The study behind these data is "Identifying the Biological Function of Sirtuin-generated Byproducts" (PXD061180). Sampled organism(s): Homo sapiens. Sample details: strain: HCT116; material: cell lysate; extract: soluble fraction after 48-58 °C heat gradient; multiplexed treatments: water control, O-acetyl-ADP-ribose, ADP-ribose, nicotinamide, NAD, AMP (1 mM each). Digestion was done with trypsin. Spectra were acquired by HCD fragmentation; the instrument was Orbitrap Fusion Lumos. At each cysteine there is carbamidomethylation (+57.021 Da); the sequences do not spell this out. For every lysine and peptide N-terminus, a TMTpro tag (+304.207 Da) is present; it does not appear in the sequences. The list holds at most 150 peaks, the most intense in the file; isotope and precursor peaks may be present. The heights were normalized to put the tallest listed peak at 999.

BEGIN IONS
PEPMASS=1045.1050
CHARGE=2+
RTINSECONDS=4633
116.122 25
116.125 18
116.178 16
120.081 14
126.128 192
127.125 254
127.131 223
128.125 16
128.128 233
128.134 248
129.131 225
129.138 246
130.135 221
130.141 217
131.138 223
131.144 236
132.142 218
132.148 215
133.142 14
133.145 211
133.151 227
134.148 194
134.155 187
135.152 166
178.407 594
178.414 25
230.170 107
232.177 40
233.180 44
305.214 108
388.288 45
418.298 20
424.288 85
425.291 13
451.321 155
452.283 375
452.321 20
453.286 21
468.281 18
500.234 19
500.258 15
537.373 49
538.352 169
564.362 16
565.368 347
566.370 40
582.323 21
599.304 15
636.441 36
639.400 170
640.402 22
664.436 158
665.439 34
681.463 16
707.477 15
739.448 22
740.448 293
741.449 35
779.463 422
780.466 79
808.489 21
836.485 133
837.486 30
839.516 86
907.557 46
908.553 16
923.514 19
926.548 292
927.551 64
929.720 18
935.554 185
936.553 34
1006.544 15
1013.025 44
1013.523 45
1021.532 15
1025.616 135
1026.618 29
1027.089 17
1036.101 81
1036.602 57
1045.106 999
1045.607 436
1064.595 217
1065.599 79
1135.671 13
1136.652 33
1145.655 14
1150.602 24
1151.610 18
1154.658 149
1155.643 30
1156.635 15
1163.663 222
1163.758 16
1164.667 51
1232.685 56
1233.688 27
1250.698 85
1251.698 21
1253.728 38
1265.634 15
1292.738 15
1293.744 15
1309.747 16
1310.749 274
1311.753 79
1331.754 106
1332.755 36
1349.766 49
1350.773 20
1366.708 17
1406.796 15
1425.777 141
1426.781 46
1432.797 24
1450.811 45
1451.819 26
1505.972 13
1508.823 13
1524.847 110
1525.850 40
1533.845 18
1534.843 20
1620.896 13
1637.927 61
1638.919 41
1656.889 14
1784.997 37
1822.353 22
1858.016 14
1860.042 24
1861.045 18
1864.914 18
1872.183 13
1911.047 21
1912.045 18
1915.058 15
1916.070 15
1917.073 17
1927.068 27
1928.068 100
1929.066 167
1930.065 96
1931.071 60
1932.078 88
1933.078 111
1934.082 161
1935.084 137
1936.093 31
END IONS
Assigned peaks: 1045.106: p++ | 1045.607: p++ isotope | 779.463: b4+ | 452.283: b1+ | 565.368: b2+ | 740.448: y4+ | 926.548: y6+ | 1310.749: y10+ | 127.125: tag reporter | 128.134: tag reporter | 129.138: tag reporter | 131.144: tag reporter | 128.128: tag reporter | 133.151: tag reporter | 129.131: tag reporter | 131.138: tag reporter | 127.131: tag reporter | 1163.663: b8+ | 130.135: tag reporter | 132.142: tag reporter | 1064.595: b7+ | 130.141: tag reporter | 132.148: tag reporter | 133.145: tag reporter | 134.148: tag reporter | 126.128: tag reporter | 134.155: tag reporter | 935.554: b6+ | 639.400: y3+ | 538.352: y2+ | 135.152: tag reporter | 664.436: b3+ | 451.321: y1+ | 1154.658: y8+ | 1425.777: y11+ | 1025.616: y7+ | 836.485: b5+ | 1524.847: y12+ | 305.214: tag ion | 1331.754: b10-H2O+ | 839.516: y5+ | 424.288: a1+ | 1250.698: b9+ | 1036.101: p-H2O++ | 780.466: b4+ isotope | 1311.753: y10+ isotope | 1065.599: b7+ isotope | 927.551: y6+ isotope | 1637.927: y13+ | 1036.602: a7+ | 1232.685: b9-H2O+ | 1164.667: b8+ isotope | 537.373: a2+ | 1349.766: b10+ | 1426.781: y11+ isotope | 907.557: a6+ | 1450.811: b11+ | 1638.919: y13+ isotope | 1525.850: y12+ isotope | 566.370: b2+ isotope | 1253.728: y9+ | 636.441: a3+ | 1332.755: b10-H2O+ isotope | 741.449: y4+ isotope | 936.553: b6+ isotope | 665.439: b3+ isotope | 1136.652: y8-H2O+ | 837.486: b5+ isotope | 1026.618: y7+ isotope | 1233.688: b9-H2O+ isotope | 1451.819: b11+ isotope | 1432.797: b11-H2O+ | 640.402: y3+ isotope | 1251.698: b9+ isotope | 453.286: b1+ isotope | 808.489: a5+ | 1350.773: b10+ isotope | 1534.843: b12-H2O+ isotope | 452.321: y1+ isotope | 1533.845: b12-H2O+ | 908.553: a6+ isotope | 128.125: tag reporter | 1293.744: y10-H2O+ isotope | 1292.738: y10-H2O+ | 120.081: Imm-F | 133.142: tag reporter | 1145.655: b8-H2O+ | 425.291: a1+ isotope | 1620.896: b13-H2O+ | 1135.671: a8+
Peptide candidates:
- FIVDGVEVSVTTSK	99%
Modifications: only the fixed ones
Molecular formula: C82[13C]14H159N17[15N]4O29
Mass error: -0.4 ppm
Explained intensity: 81%
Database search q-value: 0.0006
Protein's organism: Homo sapiens